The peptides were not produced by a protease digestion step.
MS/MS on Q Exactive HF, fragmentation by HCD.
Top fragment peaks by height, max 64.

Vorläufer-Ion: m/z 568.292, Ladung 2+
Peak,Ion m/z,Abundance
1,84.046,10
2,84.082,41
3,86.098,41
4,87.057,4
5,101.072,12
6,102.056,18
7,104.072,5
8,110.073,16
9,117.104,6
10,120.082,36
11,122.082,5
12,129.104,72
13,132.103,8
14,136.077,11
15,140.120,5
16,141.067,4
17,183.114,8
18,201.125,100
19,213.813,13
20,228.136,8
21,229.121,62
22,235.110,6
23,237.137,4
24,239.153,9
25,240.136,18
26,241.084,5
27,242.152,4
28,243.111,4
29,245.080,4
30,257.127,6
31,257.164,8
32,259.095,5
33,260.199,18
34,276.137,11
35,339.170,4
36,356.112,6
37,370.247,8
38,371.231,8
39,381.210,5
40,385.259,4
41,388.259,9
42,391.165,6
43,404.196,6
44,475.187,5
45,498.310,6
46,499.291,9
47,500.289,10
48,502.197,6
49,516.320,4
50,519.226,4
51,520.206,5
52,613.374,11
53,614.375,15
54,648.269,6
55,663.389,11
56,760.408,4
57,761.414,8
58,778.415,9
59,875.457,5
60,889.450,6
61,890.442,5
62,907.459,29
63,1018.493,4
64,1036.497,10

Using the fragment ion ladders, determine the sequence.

A precursor at m/z 568.292 with charge 2+ means a neutral mass of 1134.569 Da.

y ladder, read from the C-terminal end, beginning with water plus a proton (19.018):
y1 132.103: +113.085 = L/I
y2 260.199: +128.096 = K
y3 388.259: +128.060 = Q
y4 516.320: +128.061 = Q
y5 663.389: +147.069 = F
y6 778.415: +115.026 = D
y7 907.459: +129.044 = E
y8 1036.497: +129.038 = E
Final y -> MH+: 99.08 = V

matched_peptide = VEEDFQQKL; calculated_mass = 1134.556 Da. Caveat: nothing in these steps tells L from I.

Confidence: confident
Annotation:
- 84.046: immonium E-H2O
- 84.082: immonium K-NH3
- 86.098: immonium L/I
- 101.072: immonium Q
- 102.056: immonium E
- 120.082: immonium F
- 132.103: y1
- 201.125: a2
- 229.121: b2
- 241.084: EE-H2O internal
- 245.080: ED internal
- 257.127: QQ internal
- 257.164: QK internal
- 259.095: EE internal
- 260.199: y2
- 276.137: FQ internal
- 370.247: y3-H2O
- 371.231: y3-NH3
- 388.259: y3
- 391.165: DFQ internal
- 404.196: FQQ internal
- 498.310: y4-H2O
- 499.291: y4-NH3
- 516.320: y4
- 519.226: DFQQ internal
- 520.206: EDFQ internal
- 663.389: y5
- 760.408: y6-H2O
- 778.415: y6
- 889.450: y7-H2O
- 890.442: y7-NH3
- 907.459: y7
- 1018.493: y8-H2O
- 1036.497: y8